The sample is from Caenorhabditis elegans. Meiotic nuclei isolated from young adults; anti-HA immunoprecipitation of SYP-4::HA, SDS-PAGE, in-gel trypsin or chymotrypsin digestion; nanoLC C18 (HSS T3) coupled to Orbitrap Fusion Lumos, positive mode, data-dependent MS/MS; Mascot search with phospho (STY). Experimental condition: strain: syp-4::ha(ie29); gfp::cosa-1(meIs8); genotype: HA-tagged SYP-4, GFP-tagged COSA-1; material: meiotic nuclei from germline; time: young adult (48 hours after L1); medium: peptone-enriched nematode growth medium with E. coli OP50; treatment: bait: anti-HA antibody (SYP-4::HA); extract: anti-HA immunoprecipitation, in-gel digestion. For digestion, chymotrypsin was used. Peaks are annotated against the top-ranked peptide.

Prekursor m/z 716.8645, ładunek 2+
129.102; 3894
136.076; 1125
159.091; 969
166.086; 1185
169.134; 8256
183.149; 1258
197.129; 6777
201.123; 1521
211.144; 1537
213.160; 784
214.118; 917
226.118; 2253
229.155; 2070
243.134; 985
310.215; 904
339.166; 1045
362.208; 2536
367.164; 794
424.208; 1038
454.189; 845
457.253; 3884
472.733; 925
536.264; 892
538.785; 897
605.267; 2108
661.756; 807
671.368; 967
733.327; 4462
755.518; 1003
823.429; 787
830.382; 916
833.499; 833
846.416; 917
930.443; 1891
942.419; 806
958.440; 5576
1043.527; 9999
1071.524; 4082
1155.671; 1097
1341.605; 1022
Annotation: 166.086: y1, 362.208: y3, 605.267: b5, 733.327: b6, 367.164: b6^2+, 830.382: b7, 958.440: b8, 1071.524: b9, 536.264: b9^2+, 930.443: a8, 1043.527: a9, 310.215: int LPV
Suggested sequence: AFDRDQPQLPVF
P(correct): 99%
Close rivals: none
Protein match: Small ribosomal subunit protein mS39 (let-630, Q9N584) | Species: Caenorhabditis elegans | Measured neutral mass: 1431.714 Da | Order not fixed by the main ion series: A1-D5, P10-V11